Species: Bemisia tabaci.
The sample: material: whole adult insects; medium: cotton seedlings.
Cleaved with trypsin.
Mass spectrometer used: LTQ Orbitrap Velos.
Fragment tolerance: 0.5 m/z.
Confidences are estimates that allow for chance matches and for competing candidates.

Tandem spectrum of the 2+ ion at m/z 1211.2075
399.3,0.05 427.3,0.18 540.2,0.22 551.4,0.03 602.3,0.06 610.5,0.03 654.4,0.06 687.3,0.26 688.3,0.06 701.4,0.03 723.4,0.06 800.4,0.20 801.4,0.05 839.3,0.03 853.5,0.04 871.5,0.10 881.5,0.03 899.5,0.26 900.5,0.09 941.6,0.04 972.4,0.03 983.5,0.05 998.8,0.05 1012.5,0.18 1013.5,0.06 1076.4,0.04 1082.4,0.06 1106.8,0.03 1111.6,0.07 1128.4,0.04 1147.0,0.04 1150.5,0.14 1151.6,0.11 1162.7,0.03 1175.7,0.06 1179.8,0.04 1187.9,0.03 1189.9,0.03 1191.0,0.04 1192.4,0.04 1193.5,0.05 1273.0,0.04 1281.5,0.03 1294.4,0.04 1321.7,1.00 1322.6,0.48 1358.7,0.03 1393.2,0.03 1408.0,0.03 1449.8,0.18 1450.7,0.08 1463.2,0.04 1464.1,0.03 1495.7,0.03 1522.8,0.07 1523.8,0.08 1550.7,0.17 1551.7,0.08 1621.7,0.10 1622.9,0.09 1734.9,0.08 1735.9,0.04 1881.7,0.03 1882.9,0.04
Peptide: (pyro)-QSEVIFLATKPLVIPTVLQDVK
How sure: high
Modifications: cyclisation to pyroglutamate on the N-terminus; Monoisotopic mass: 2420.3930 Da; Precursor mass error: +3.1 ppm; Share of listed intensity explained: 74%; Bond coverage: 12 of 21; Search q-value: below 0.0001; Species: Bemisia tabaci
Explained peaks:
399.3,0.05(?) 427.3,0.18(b4+) 540.2,0.22(b5+) 551.4,0.03(?) 602.3,0.06(y5+) 610.5,0.03(?) 654.4,0.06(?) 687.3,0.26(b6+) 688.3,0.06(b6+ isotope) 701.4,0.03(y6+) 723.4,0.06(?) 800.4,0.20(b7+) 801.4,0.05(b7+ isotope) 839.3,0.03(?) 853.5,0.04(b8-H2O+) 871.5,0.10(b8+) 881.5,0.03(y8-H2O+) 899.5,0.26(y8+) 900.5,0.09(y8+ isotope) 941.6,0.04(y17++) 972.4,0.03(b9+) 983.5,0.05(?) 998.8,0.05(?) 1012.5,0.18(y9+) 1013.5,0.06(y9+ isotope) 1076.4,0.04(?) 1082.4,0.06(b10-H2O+) 1106.8,0.03(?) 1111.6,0.07(y10+) 1128.4,0.04(?) 1147.0,0.04(?) 1150.5,0.14(?) 1151.6,0.11(?) 1162.7,0.03(?) 1175.7,0.06(?) 1179.8,0.04(?) 1187.9,0.03(?) 1189.9,0.03(?) 1191.0,0.04(?) 1192.4,0.04(?) 1193.5,0.05(?) 1273.0,0.04(?) 1281.5,0.03(?) 1294.4,0.04(?) 1321.7,1.00(y12+) 1322.6,0.48(y12+ isotope) 1358.7,0.03(?) 1393.2,0.03(?) 1408.0,0.03(?) 1449.8,0.18(y13+) 1450.7,0.08(y13+ isotope) 1463.2,0.04(?) 1464.1,0.03(?) 1495.7,0.03(?) 1522.8,0.07(b14+) 1523.8,0.08(b14+ isotope) 1550.7,0.17(y14+) 1551.7,0.08(y14+ isotope) 1621.7,0.10(y15+) 1622.9,0.09(?) 1734.9,0.08(y16+) 1735.9,0.04(y16+ isotope) 1881.7,0.03(?) 1882.9,0.04(?)